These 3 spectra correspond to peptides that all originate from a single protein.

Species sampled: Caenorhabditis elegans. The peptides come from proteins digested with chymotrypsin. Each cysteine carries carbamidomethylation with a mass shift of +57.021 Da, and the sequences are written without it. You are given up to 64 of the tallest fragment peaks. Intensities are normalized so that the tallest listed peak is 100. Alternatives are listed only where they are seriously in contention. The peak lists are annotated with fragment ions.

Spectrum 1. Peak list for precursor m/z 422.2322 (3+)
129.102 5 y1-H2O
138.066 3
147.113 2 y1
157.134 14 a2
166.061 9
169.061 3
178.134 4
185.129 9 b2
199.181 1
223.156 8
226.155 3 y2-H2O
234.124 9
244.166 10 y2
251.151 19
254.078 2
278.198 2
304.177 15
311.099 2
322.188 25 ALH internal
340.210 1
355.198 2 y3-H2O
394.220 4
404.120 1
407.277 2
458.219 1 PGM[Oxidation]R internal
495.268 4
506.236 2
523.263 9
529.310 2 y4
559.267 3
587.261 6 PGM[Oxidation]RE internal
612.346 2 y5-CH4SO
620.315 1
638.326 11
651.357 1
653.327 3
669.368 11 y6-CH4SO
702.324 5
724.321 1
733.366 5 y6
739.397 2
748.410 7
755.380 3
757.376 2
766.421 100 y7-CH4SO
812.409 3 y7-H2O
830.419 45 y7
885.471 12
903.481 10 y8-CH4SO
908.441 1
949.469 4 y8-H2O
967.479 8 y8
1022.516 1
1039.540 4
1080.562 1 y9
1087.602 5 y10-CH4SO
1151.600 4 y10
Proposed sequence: IALHPGM[Oxidation]REPK
Confidence: 99%

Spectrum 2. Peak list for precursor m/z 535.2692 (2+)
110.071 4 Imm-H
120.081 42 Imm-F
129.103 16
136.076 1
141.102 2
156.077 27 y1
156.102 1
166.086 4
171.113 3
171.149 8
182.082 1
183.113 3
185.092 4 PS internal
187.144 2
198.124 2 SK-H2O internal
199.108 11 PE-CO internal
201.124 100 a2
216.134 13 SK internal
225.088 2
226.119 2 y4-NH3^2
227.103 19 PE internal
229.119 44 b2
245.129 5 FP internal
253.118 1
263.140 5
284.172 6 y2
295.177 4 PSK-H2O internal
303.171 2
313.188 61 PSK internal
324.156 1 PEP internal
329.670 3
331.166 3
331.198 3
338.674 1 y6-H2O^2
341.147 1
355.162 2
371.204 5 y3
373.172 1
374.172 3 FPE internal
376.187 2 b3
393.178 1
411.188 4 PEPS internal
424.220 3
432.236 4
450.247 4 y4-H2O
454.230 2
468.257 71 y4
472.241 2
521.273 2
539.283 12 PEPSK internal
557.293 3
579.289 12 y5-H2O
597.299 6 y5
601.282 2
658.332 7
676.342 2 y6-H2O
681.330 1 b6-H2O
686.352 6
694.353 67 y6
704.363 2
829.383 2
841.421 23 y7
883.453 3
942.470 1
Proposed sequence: DIFPEPSKH
Confidence: 99%

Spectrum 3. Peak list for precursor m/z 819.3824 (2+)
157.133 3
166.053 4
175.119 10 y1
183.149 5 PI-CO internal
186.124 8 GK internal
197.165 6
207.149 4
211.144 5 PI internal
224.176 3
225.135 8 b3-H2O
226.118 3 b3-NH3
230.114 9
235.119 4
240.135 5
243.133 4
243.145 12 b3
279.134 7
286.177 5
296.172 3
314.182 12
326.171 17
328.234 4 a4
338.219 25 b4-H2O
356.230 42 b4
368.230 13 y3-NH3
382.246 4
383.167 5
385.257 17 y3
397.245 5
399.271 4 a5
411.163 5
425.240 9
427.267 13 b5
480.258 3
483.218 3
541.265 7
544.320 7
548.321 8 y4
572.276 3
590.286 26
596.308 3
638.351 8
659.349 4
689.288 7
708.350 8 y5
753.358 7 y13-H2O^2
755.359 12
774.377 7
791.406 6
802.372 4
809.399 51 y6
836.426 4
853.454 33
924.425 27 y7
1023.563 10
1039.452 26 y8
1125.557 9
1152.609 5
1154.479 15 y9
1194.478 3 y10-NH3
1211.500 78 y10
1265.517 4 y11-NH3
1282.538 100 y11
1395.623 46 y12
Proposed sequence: GGKLAGDDDTCYPIR
Confidence: 99%

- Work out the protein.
  D-aspartate oxidase 2 (ddo-2, Q19564).

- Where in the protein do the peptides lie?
  DIFPEPSKH (124-132), GGKLAGDDDTCYPIR (188-202), IALHPGMREPK (260-270).

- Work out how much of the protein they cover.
  10%, that is 35 of 334 residues.